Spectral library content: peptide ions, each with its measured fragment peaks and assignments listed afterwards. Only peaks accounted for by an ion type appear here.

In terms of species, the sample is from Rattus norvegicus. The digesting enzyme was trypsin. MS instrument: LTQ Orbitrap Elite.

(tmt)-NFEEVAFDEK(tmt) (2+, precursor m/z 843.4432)
120.0805,27 = imm. F
230.1701,999 = tag ion
316.2181,134 = a1
344.2131,411 = b1
376.2756,341 = y1
406.1605,32 = int FEE
463.2866,158 = a2
487.3064,55 = y2-H2O
491.2817,181 = b2
505.3184,627 = y2
592.3293,120 = a3
620.3272,280 = b3
721.3720,141 = a4
732.3427,26 = b4-NH3
749.3667,545 = b4
767.4137,207 = y4
820.4420,97 = y5-H2O
834.4392,61 = parent-H2O(2+)
834.9327,111 = parent-NH3(2+)
838.4513,310 = y5
848.4351,334 = b5
891.4751,26 = a6
919.4722,282 = b6
937.5193,154 = y6
1048.5542,27 = y7-H2O
1164.5457,30 = b8-NH3
1181.5679,207 = b8
1195.6057,92 = y8
1310.6072,53 = b9
1342.6710,84 = y9
Estimated confidence: almost certain

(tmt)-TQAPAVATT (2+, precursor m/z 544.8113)
102.0549,77 = y1-H2O
120.0654,43 = y1
203.1030,93 = y2-H2O
221.1130,97 = y2
230.1701,999 = tag ion
274.1395,134 = y3-H2O
331.2189,100 = b1
459.2771,183 = b2
502.3242,85 = a3
530.3134,572 = b3
670.4062,182 = a5
698.4039,824 = b5
769.4802,164 = a6
797.4722,246 = b6
Estimated confidence: almost certain

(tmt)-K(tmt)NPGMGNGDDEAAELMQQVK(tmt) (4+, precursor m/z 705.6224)
101.0708,116 = imm. Q
102.0547,245 = imm. E
104.0527,192 = imm. M
201.0868,152 = int EA
230.1702,488 = tag ion
245.0767,100 = int DE
260.1068,97 = int MQ
351.2404,67 = b2(2+)
376.2760,999 = y1
475.3443,607 = y2
493.7961,171 = b5(2+)
579.3298,140 = b7(2+)
586.3740,95 = y3-NH3
603.4036,352 = y3
607.8400,96 = b8(2+)
665.3530,426 = b9(2+)
701.4750,116 = b2
714.4341,201 = y4-NH3
722.8667,791 = b10(2+)
731.4606,336 = y4
787.3879,885 = b11(2+)
822.9072,718 = b12(2+)
858.4249,439 = b13(2+)
862.5023,230 = y5
922.9465,796 = b14(2+)
979.4937,99 = b15(2+)
Estimated confidence: almost certain

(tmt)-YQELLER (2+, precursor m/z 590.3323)
102.0547,155 = imm. E
112.0865,65 = imm. R-NH3
136.0757,111 = imm. Y
158.0925,119 = y1-NH3
175.1190,932 = y1
230.1701,999 = tag ion
287.1348,114 = y2-NH3
304.1618,60 = y2
365.2382,89 = a1
393.2337,203 = b1
400.2192,52 = y3-NH3
521.2928,184 = b2
530.3295,223 = y4
581.3272,41 = parent-H2O(2+)
581.8245,47 = parent-NH3(2+)
622.3400,112 = a3
650.3350,544 = b3
659.3715,58 = y5
735.4251,85 = a4
763.4186,469 = b4
787.4316,121 = y6
876.5022,198 = b5
1005.5513,127 = b6
Estimated confidence: almost certain

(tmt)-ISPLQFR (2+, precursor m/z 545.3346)
101.0708,106 = imm. Q
112.0868,77 = imm. R-NH3
120.0806,207 = imm. F
158.0924,224 = y1-NH3
175.1189,744 = y1
230.1702,999 = tag ion
305.1605,107 = y2-NH3
315.2595,207 = a1
322.1881,59 = y2
339.2022,115 = int PLQ
343.2545,297 = b1
426.2360,49 = int SPLQ
430.2863,356 = b2
433.2203,48 = y3-NH3
612.4275,108 = a4
640.4225,284 = b4
643.3538,76 = y5-NH3
660.3829,157 = y5
747.4136,274 = y6
768.4826,197 = b5
Estimated confidence: highly likely